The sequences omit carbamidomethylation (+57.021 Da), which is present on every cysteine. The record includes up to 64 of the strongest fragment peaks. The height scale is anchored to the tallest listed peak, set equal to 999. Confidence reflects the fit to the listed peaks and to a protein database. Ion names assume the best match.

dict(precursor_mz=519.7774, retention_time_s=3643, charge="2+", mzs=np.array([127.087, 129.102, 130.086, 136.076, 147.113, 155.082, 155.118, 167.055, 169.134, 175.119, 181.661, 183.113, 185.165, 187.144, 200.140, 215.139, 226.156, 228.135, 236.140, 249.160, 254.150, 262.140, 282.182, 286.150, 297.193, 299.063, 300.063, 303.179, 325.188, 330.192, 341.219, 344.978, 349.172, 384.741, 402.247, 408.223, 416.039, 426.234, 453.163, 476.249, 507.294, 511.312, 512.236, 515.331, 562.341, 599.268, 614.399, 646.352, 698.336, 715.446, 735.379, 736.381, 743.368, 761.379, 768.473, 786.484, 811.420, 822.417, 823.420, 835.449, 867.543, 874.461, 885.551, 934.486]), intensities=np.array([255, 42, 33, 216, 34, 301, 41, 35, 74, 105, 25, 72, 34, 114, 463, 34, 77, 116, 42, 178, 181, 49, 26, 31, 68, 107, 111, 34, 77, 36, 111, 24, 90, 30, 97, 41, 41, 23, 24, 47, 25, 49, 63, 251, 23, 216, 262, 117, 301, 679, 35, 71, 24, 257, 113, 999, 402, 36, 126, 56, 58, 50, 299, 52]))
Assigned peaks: y1 (147.113), y2 (262.140), y3 (349.172), y4 (512.236), y5 (599.268), y6 (698.336), y7 (811.420), b2 (228.135), b3 (341.219), y1-H2O (129.102), y1-NH3 (130.086), a2 (200.140), int. SYSD (453.163), imm. Y (136.076)
Possible identities:
1. NLLVSYSDK - 99%
Mods: none
Molecular formula: C46H75N11O16
Intensity explained: 27%
Bond coverage: 7 of 8
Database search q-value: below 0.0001
Protein match: Probable aldehyde dehydrogenase (Rv0458, P9WNY1)
Position in protein: 494-502
Taxon: Mycobacterium tuberculosis
Precursor neutral mass: 1037.540 Da
Probable co-eluting peptide: GPVATVLVQR [z=2] - b2 (155.082), y1 (175.119), b3 (254.150), y2 (303.179), b4 (325.188), y3 (402.247), b5 (426.234), y4 (515.331), y5 (614.399), y6 (715.446), y7 (786.484), y8 (885.551)

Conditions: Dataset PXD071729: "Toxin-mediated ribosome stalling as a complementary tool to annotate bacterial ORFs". The sample was prepared from Mycobacterium tuberculosis H37Rv. The peptides result from digestion with trypsin. Instrument for these spectra: Orbitrap Eclipse.